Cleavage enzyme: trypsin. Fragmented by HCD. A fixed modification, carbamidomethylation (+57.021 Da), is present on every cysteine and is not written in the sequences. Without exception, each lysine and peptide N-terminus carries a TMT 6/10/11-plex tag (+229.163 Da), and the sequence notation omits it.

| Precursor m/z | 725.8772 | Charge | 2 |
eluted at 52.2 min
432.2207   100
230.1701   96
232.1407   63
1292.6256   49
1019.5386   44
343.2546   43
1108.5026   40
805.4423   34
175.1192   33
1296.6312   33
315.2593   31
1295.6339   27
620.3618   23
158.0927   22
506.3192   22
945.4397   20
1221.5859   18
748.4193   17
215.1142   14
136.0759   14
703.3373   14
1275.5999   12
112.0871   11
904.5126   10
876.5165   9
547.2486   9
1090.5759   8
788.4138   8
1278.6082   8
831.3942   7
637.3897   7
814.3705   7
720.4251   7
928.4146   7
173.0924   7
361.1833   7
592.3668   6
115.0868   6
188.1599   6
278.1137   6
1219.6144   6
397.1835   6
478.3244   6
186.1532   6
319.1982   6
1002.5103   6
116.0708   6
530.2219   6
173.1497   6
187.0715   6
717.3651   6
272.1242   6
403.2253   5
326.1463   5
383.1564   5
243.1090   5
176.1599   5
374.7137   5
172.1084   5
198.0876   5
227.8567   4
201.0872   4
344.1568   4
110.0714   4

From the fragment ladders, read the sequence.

The precursor appears at m/z 725.8772 with charge 2+; its neutral mass is 1449.740 Da.

y ions, from the C-terminus, starting at water plus a proton (19.018):
y1 175.1192: +156.1014 = R
y2 232.1407: +57.0215 = G
y3 361.1833: +129.0426 = E
y4 432.2207: +71.0374 = A
y5 547.2486: +115.0279 = D
y ion 703.3373: +156.0887 = a gap, perhaps R, or G + V
y ion 831.3942: +128.0569 = Q
y ion 945.4397: +114.0455 = N
y ion 1108.5026: +163.0629 = Y
What remains between the final y ion and the whole peptide (MH+)? 342.24 = L/I with the terminal +229.16

Stepping through the b ions from the N-terminus, beginning from a proton (1.007):
b1 343.2546: +342.2473 = L/I with the terminal +229.16
b2 506.3192: +163.0646 = Y
b3 620.3618: +114.0426 = N
b4 748.4193: +128.0575 = Q
b5 805.4423: +57.0230 = G
b6 904.5126: +99.0703 = V
b7 1019.5386: +115.0260 = D
b8 1090.5759: +71.0373 = A
b9 1219.6144: +129.0385 = E
Spacing between the final b ion and MH+ minus water: 213.12 = a gap, perhaps G + R, or N + V

Record: peptide LYNQGVDAEGR, matched; mass 1449.741 Da, calculated. Caveat: nothing in these steps tells L from I.

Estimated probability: 99%
Peak labels:
- y1 +R, 175.1192
- y2 +G, 232.1407
- y3 +E, 361.1833
- y4 +A, 432.2207
- y5 +D, 547.2486
- y7 +GV, 703.3373
- y8 +Q, 831.3942
- y9 +N, 945.4397
- y10 +Y, 1108.5026
- b1 +L, 343.2546
- b2 +Y, 506.3192
- b3 +N, 620.3618
- b4 +Q, 748.4193
- b5 +G, 805.4423
- b6 +V, 904.5126
- b7 +D, 1019.5386
- b8 +A, 1090.5759
- b9 +E, 1219.6144
- y1-NH3, 158.0927
- y2-NH3, 215.1142
- y3-NH3, 344.1568
- y5-NH3, 530.2219
- y8-NH3, 814.3705
- y9-NH3, 928.4146
- b5-NH3, 788.4138
- b7-NH3, 1002.5103
- a1, 315.2593
- a2, 478.3244
- a3, 592.3668
- a4, 720.4251
- a6, 876.5165
- p-NH3++, 717.3651
- internal AE-CO, 173.0924
- internal DA, 187.0715
- internal AE, 201.0872
- internal NQ, 243.1090
- internal GVD, 272.1242
- internal YN, 278.1137
- Imm-R-NH3, 112.0871
- Imm-Y, 136.0759
- cleaved tag, 230.1701